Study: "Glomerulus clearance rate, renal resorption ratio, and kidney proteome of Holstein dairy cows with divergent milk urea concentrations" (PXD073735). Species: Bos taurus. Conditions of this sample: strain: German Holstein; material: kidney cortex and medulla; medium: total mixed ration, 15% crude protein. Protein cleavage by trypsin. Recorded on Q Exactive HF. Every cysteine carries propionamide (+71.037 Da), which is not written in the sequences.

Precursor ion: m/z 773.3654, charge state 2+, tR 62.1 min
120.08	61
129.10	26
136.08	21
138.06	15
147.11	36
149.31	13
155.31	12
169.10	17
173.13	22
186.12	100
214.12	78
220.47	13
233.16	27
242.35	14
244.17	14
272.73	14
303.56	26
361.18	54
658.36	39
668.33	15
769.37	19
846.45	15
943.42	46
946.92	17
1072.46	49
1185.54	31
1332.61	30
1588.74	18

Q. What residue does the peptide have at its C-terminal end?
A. K, that is, lysine.

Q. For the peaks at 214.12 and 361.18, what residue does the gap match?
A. Difference 147.06, in line with phenylalanine (F) (residue mass 147.07).

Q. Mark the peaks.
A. 147.11 y1 +K | 668.33 y6 | 769.37 y7 +T | 943.42 y8 +C | 1072.46 y9 +E | 1185.54 y10 +I | 1332.61 y11 +F | 214.12 b2 +NV | 361.18 b3 +F | 129.10 y1-H2O | 186.12 a2 | 120.08 immonium F

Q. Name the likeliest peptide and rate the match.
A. NVFIECTGTDFTK, confident

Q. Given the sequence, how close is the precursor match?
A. The error is -1.2 ppm relative to the theoretical m/z of 773.3663.

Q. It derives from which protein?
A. Phenylalanine--tRNA ligase beta subunit (FARSB, A0AAA9SPL5), residues 250 to 262.

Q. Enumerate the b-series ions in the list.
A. b2 and b3.

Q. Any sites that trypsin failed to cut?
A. No missed sites.